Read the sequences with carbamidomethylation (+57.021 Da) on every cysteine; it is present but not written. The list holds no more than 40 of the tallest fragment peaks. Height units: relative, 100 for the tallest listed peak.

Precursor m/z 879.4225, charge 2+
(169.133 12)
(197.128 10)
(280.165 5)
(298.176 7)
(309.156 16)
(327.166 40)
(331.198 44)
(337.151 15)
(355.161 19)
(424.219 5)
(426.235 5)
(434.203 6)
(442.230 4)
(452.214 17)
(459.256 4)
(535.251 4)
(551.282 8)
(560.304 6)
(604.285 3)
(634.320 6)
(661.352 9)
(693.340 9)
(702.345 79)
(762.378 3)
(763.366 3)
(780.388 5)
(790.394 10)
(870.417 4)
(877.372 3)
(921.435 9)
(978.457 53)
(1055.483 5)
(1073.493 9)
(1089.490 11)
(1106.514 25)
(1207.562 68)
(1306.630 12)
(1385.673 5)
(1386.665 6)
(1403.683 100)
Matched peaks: 331.20 y3, 459.26 y4, 560.30 y5, 661.35 y6, 790.39 y7, 921.44 y8, 978.46 y9, 1106.51 y10, 1207.56 y11, 604.29 y11++, 1306.63 y12, 1403.68 y13, 702.35 y13++, 355.16 b4, 452.21 b5, 551.28 b6, 780.39 b8, 442.23 y4-NH3, 1089.49 y10-NH3, 1385.67 y13-H2O, 1386.67 y13-NH3, 693.34 y13-H2O++, 337.15 b4-H2O, 434.20 b5-H2O, 634.32 b7-H2O, 762.38 b8-H2O, 763.37 b8-NH3, 327.17 a4, 424.22 a5, 870.42 prec-H2O++, 169.13 internal PV-CO, 197.13 internal PV, 280.17 internal TPV-H2O, 298.18 internal TPV, 426.24 internal PVTQ
Interpretation: VD(-h2o)GTPVTQGMETTQPSK
Match probability: 65%
Not ruled out: VDGT(-h2o)PVTQGMETTQPSK - 20%; none of these - 15%
The doubt is over which residue is modified.
Neutral mass: 1756.830 Da

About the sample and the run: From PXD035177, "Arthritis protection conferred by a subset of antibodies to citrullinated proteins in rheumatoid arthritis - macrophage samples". Species sampled: Mus musculus. The study tests whether monoclonal anti-citrullinated protein antibodies from rheumatoid arthritis patients are pathogenic or protective in mouse arthritis models. For this dataset, proteins from LPS-stimulated mouse macrophages were immunoprecipitated with biotinylated monoclonal antibodies (E4, the L2 antibody and the E4 mutant) to compare which proteins each antibody binds. The sample: material: macrophage protein extract; treatment: LPS stimulation overnight; dose: 500 ng/ml LPS; extract: immunoprecipitation with biotinylated monoclonal antibody. Protein digestion was performed with trypsin. The instrument in this experiment was Orbitrap Fusion Lumos; ions were fragmented by HCD.